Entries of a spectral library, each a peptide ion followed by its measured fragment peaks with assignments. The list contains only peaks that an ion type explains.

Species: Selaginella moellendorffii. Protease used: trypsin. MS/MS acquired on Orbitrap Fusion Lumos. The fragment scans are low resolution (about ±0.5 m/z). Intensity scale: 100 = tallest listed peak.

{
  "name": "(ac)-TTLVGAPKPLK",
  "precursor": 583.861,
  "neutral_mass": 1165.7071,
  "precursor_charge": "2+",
  "mass": [227.18, 245.18, 330.29, 339.44, 340.27, 357.41, 358.31, 359.29, 457.32, 458.27, 512.63, 514.43, 515.44, 564.55, 574.77, 653.64, 710.63, 711.62, 809.72, 922.83, 1020.87],
  "relInt": [6, 3, 6, 4, 13, 15, 35, 4, 16, 4, 10, 15, 4, 10, 17, 12, 100, 32, 37, 3, 4],
  "annotation": ["b2-H2O", "b2", "a3", "y3-H2O", "b3-H2O or y3-NH3", "y3", "b3", "b3 isotope", "b4", "b4 isotope", "y10^2", "b5", "b5 isotope", "y5-H2O", "precursor-H2O^2", "y6", "y7", "y7 isotope", "y8", "y9", "b10"]
}
Probability correct: 99%

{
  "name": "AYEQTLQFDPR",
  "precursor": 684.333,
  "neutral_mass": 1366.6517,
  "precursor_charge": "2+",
  "mass": [272.23, 387.27, 534.41, 535.36, 567.50, 575.44, 593.38, 645.65, 662.43, 663.42, 675.32, 706.54, 775.60, 776.55, 816.65, 834.61, 835.65, 876.72, 877.91, 981.70, 982.66, 1004.73, 1005.74, 1078.74, 1096.75, 1097.74, 1133.84],
  "relInt": [69, 19, 47, 8, 22, 10, 15, 8, 79, 30, 70, 30, 29, 14, 10, 43, 9, 33, 10, 45, 14, 27, 13, 16, 100, 41, 12],
  "annotation": ["y2", "y3", "y4", "y4 isotope", "y9^2", "b5-H2O", "b5", "y5-NH3", "y5", "y5 isotope", "precursor-H2O^2", "b6", "y6", "y6 isotope", "b7-H2O", "b7", "b7 isotope", "y7", "y7 isotope", "b8", "b8 isotope", "y8", "y8 isotope", "b9-H2O", "b9", "b9 isotope", "y9"]
}
Probability correct: 99%